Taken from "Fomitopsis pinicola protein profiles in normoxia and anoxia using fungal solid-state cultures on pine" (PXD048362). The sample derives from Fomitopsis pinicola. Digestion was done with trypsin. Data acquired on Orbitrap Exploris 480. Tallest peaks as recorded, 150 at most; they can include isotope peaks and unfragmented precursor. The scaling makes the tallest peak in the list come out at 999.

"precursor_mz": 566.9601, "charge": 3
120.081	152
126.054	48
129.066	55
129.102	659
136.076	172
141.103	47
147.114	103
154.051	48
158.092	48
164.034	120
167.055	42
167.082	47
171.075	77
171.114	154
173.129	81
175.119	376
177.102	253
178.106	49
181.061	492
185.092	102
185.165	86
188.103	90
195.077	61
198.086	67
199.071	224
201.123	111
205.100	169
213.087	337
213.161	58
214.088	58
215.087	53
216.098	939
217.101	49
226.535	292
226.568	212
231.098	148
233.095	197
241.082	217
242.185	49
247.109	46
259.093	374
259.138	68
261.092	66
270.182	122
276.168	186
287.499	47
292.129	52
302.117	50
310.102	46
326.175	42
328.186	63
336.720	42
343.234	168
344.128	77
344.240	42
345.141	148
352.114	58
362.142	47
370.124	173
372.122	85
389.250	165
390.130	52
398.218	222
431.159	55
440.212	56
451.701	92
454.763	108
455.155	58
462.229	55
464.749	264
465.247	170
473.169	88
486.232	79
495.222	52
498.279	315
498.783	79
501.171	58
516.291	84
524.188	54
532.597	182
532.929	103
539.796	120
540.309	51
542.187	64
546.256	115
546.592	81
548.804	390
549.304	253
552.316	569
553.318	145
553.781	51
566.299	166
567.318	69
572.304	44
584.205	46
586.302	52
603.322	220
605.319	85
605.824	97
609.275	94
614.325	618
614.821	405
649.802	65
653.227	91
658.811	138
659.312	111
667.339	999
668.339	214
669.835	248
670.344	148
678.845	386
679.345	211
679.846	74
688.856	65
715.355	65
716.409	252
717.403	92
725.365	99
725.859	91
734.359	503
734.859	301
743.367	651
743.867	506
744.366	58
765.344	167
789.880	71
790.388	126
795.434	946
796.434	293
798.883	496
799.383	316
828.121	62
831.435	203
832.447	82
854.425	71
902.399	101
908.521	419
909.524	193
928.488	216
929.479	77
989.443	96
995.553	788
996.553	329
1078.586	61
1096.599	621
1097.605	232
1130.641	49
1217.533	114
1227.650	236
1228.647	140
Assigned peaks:
175.119,y1
462.229,y4
765.344,y7
902.399,y8
451.701,y8^2
989.443,y9
495.222,y9^2
1217.533,y11
609.275,y11^2
658.811,y12^2
715.355,y13^2
171.114,b2
270.182,b3
158.092,y1-17
649.802,y12-18^2
242.185,a3
659.312,y12^2+i
Top candidate: LGVIVDLSHTSDDTAR
How sure: 0.90
Competing matches: none close
Mods: none
Molecular formula: C71H119N21O27
Calculated mass: 1697.8584 Da
Share of listed intensity explained: 7%
Cleavages seen: 9 of 15
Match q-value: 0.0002
Measured neutral mass: 1697.858 Da
Probable co-eluting peptide: SQEEMTSLKDYITR (3+), giving b2 216.098, y2 276.168, b3 345.141, y3 389.250, y4 552.316, y5 667.339, y6 795.434, y7 908.521, y8 995.553, y9 1096.599, y10 1227.650